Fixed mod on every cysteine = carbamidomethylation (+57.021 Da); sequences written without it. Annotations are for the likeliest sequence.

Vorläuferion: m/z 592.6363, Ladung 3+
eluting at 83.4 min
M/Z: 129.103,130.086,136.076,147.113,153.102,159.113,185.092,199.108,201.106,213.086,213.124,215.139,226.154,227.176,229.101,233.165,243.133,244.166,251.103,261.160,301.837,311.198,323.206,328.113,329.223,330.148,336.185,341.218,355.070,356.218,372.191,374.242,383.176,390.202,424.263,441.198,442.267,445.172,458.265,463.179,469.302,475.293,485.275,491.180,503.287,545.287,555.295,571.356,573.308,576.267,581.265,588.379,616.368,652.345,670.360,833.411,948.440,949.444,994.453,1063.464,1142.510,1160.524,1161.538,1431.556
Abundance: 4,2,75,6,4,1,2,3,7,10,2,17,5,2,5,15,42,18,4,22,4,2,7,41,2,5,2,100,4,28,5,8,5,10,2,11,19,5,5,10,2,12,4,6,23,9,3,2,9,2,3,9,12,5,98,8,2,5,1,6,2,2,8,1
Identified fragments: 147.113 y1; 244.166 y2; 341.218 y3; 442.267 y4; 573.308 y5; 670.360 y6; 833.411 y7; 948.440 y8; 1063.464 y9; 1160.524 y10; 243.133 b2; 356.218 b3; 503.287 b4; 616.368 b5; 129.103 y1-H2O; 130.086 y1-NH3; 226.154 y2-H2O; 323.206 y3-H2O; 213.124 y4-NH3++; 555.295 y5-H2O; 652.345 y6-H2O; 1142.510 y10-H2O; 485.275 b4-H2O; 215.139 a2; 475.293 a4; 588.379 a5; 185.092 internal PD-CO; 199.108 internal TP; 201.106 internal PM-CO; 213.086 internal PD; 229.101 internal PM; 233.165 internal LF-CO; 261.160 internal LF; 328.113 internal PDD; 330.148 internal PMT; 372.191 internal ELF-H2O; 374.242 internal LFL; 390.202 internal ELF; 441.198 internal LPDD; 491.180 internal PDDY; 136.076 imm Y
Suggested sequence: LELFLPDDYPMTPPK
How sure: 0.99
PTMs: none
Precursor error: +1.1 ppm
Share of listed intensity explained: 89%
Source protein: E2 ubiquitin-conjugating enzyme (SMACR_05013, A0A8S9A2P7)
Residues: 53-67
Organism: Sordaria macrospora
Neutral mass: 1774.887 Da

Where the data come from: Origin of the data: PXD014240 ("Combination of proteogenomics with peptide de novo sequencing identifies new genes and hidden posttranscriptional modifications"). Source species: Sordaria macrospora. Experimental condition: strain: R19027 (wild type); genotype: wild type; genome: PRJNA391581; material: mycelium; time: 7 days; medium: BMM liquid medium; method: trypsin digestion, pH 8. For digestion, trypsin was used.